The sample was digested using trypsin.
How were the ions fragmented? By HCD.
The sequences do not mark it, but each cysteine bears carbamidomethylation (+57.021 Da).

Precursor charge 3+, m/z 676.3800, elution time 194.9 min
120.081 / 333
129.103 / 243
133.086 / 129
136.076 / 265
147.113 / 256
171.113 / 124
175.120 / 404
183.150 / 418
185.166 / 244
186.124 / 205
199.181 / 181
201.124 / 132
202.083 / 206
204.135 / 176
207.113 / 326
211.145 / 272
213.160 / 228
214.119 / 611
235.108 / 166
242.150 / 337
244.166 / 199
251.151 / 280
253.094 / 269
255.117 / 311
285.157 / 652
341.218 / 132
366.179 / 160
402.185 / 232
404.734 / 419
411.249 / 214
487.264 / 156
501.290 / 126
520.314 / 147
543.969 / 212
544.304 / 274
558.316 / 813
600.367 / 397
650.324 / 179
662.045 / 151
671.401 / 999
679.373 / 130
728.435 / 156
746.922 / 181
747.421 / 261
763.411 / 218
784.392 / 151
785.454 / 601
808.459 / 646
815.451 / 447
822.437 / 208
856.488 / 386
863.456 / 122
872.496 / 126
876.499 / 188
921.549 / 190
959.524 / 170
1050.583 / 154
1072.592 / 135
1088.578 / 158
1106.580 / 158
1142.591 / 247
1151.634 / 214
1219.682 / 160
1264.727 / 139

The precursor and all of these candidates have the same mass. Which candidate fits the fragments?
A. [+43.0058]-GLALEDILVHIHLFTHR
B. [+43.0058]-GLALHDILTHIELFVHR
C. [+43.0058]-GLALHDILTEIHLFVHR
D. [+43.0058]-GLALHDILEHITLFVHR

C; [+43.0058]-GLALHDILTEIHLFVHR.

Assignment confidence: 0.99
Assignments:
ion	m/z
y5	671.401
y4	558.316
b3	285.157
y6	808.459
b2	214.119
y13(2+)	815.451
y6(2+)	404.734
y1	175.120
immonium F	120.081
internal-LH	251.151
internal-HD	253.094
y12(2+)+i	747.421
b7	763.411
y9	1151.634
y3	411.249
a2	186.124
y7	921.549
b8	876.499
y12(2+)	746.922
b6	650.324
b9-18	959.524
b11	1219.682
internal-LHD	366.179
b10	1106.580
b10-18	1088.578
y8	1050.583
y10	1264.727